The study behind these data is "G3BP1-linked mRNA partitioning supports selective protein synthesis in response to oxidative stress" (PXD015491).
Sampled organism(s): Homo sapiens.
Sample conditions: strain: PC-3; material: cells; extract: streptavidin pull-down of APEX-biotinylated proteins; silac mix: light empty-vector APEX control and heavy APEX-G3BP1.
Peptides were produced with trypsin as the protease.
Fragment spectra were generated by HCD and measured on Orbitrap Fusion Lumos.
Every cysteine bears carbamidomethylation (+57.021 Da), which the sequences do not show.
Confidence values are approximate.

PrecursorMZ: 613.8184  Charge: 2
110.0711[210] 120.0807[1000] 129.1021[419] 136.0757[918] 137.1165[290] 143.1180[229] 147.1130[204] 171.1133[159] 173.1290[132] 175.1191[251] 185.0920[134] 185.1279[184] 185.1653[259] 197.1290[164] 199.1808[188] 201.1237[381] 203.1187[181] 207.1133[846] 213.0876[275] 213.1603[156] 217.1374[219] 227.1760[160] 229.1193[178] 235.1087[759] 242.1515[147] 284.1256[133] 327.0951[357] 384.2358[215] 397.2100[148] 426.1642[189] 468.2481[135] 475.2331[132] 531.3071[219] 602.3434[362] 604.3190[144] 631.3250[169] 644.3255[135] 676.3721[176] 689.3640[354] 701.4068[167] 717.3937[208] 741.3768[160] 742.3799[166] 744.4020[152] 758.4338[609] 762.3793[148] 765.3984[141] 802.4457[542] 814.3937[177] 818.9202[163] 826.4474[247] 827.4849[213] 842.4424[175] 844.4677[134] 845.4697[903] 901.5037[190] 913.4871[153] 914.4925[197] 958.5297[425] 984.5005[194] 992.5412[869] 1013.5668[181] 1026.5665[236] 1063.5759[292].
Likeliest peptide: YAFSGVAFTGAK[+8.0142]
Reliability: near certain
Modified residues: a heavy SILAC label on K12; Precursor error: -0.0 ppm; Share of listed intensity explained: 41%; Backbone bonds with an ion: 8 of 11; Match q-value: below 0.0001; Protein match: Thymidylate kinase (DTYMK, P23919)
Ion assignments:
110.0711[210] [n/a] 120.0807[1000] [imm F] 129.1021[419] [n/a] 136.0757[918] [imm Y] 137.1165[290] [y_1-H2O] 143.1180[229] [n/a] 147.1130[204] [n/a] 171.1133[159] [n/a] 173.1290[132] [n/a] 175.1191[251] [n/a] 185.0920[134] [n/a] 185.1279[184] [n/a] 185.1653[259] [n/a] 197.1290[164] [n/a] 199.1808[188] [n/a] 201.1237[381] [n/a] 203.1187[181] [n/a] 207.1133[846] [a_2] 213.0876[275] [n/a] 213.1603[156] [n/a] 217.1374[219] [n/a] 227.1760[160] [n/a] 229.1193[178] [n/a] 235.1087[759] [b_2] 242.1515[147] [n/a] 284.1256[133] [n/a] 327.0951[357] [n/a] 384.2358[215] [y_4] 397.2100[148] [n/a] 426.1642[189] [n/a] 468.2481[135] [n/a] 475.2331[132] [n/a] 531.3071[219] [y_5] 602.3434[362] [y_6] 604.3190[144] [n/a] 631.3250[169] [n/a] 644.3255[135] [n/a] 676.3721[176] [n/a] 689.3640[354] [n/a] 701.4068[167] [y_7] 717.3937[208] [n/a] 741.3768[160] [n/a] 742.3799[166] [n/a] 744.4020[152] [n/a] 758.4338[609] [y_8] 762.3793[148] [n/a] 765.3984[141] [n/a] 802.4457[542] [n/a] 814.3937[177] [n/a] 818.9202[163] [n/a] 826.4474[247] [n/a] 827.4849[213] [n/a] 842.4424[175] [n/a] 844.4677[134] [n/a] 845.4697[903] [y_9] 901.5037[190] [n/a] 913.4871[153] [n/a] 914.4925[197] [n/a] 958.5297[425] [n/a] 984.5005[194] [n/a] 992.5412[869] [y_10] 1013.5668[181] [n/a] 1026.5665[236] [n/a] 1063.5759[292] [y_11].